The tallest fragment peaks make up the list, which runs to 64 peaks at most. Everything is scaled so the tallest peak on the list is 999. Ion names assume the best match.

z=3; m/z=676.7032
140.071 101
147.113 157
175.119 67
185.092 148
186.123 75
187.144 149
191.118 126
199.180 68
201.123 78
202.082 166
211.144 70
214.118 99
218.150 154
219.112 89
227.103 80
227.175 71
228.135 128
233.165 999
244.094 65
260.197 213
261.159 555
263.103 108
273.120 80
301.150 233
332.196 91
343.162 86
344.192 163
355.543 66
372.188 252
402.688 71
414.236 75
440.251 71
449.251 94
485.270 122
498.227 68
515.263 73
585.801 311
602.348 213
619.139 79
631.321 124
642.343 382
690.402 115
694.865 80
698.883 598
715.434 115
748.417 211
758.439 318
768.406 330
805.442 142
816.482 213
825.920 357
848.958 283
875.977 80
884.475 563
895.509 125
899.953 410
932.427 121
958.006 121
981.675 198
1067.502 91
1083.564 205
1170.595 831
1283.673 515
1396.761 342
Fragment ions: 147.113 (y1) | 186.123 (internal NV-CO) | 191.118 (internal FA-CO) | 199.180 (internal LI-CO) | 201.123 (y2-NH3) | 202.082 (internal SN) | 214.118 (internal NV) | 218.150 (y2) | 219.112 (internal FA) | 227.175 (internal LI) | 228.135 (internal GLG) | 233.165 (a2) | 261.159 (b2) | 273.120 (internal ASN) | 301.150 (internal SNV) | 332.196 (b3) | 372.188 (internal ASNV) | 414.236 (internal SNVL) | 515.263 (b5-H2O) | 585.801 (y12^2) | 642.343 (y13^2) | 698.883 (y14^2) | 748.417 (y15^2) | 758.439 (y8) | 805.442 (y16^2) | 848.958 (y17^2) | 884.475 (y18^2) | 895.509 (y9) | 958.006 (y19^2) | 1083.564 (y11) | 1170.595 (y12) | 1283.673 (y13) | 1396.761 (y14)
Assignment: LFASNVLISGMHGLGAEIAK
Assignment confidence: almost certain
PTMs: none | Elemental formula: C91H150N24O26S | Monoisotopic mass: 2027.0874 Da | Precursor mass error: +0.2 ppm | Precursor neutral mass: 2027.088 Da

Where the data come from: Sample organism: Arabidopsis thaliana. Sample details: strain: PSB-D; material: cell suspension culture. Proteins were subjected to digestion with trypsin. Mass spectrometer used: Q Exactive.